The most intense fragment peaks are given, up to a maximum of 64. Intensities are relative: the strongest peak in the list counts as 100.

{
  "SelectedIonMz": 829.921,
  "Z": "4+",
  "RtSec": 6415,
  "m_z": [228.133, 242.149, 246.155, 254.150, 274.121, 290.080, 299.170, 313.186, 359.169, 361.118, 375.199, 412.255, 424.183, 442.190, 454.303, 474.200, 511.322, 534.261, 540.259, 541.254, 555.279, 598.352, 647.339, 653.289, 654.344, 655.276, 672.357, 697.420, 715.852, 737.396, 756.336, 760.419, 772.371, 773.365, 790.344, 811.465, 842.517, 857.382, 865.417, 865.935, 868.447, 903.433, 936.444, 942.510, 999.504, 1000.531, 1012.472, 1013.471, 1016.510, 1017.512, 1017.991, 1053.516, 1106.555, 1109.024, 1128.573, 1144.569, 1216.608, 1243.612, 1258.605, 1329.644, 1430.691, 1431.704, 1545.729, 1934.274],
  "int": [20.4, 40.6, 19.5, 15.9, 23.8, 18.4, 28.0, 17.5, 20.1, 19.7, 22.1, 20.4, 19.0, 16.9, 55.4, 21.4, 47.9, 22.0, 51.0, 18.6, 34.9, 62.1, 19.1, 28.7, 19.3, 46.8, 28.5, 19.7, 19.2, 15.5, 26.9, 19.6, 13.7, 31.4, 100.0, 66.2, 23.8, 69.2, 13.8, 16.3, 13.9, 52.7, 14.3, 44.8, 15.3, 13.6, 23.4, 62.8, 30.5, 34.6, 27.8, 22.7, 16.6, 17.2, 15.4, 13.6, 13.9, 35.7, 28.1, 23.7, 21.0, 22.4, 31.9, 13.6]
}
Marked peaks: 246.155 (y2), 375.199 (y3), 653.289 (y5), 790.344 (y6), 903.433 (y7), 1016.510 (y8), 1144.569 (y9), 1258.605 (y10), 1329.644 (y11), 1430.691 (y12), 715.852 (y12²⁺), 1545.729 (y13), 773.365 (y13²⁺), 865.417 (y15²⁺), 1017.991 (y18²⁺), 1053.516 (y19²⁺), 672.357 (b7), 999.504 (y8-NH3), 1109.024 (y20-NH3²⁺), 442.190 (b5-H2O), 555.279 (b6-H2O), 654.344 (b7-H2O), 299.170 (int(QAV)), 313.186 (int(LQA)), 412.255 (int(VLQA)), 454.303 (int(LVLQ)), 1017.512 (y8 M+1), 1431.704 (y12 M+1)
Hits:
1) EATTGLVLQAVQAGFTAIDTANQLIHYDEAR - almost certain
Bonds covered: 15 of 30
Protein match: Putative 2,5-diketo-D-gluconic acid reductase (NITMOv2_2022, A0A0K2GC65)
Protein positions: 23-53

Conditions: Organism: Nitrospira moscoviensis. Sample details: run type: fraction series; strain: M-1; genome: NZ_CP011801.1; material: cells; medium: NOB mineral salts medium with nitrite; setting: membrane bioreactor, steady state; extract: soluble protein fraction, high pH reversed-phase fractionated; fraction: high pH fraction 8. Digestion enzyme: trypsin. Tandem mass spectra were obtained on Q Exactive.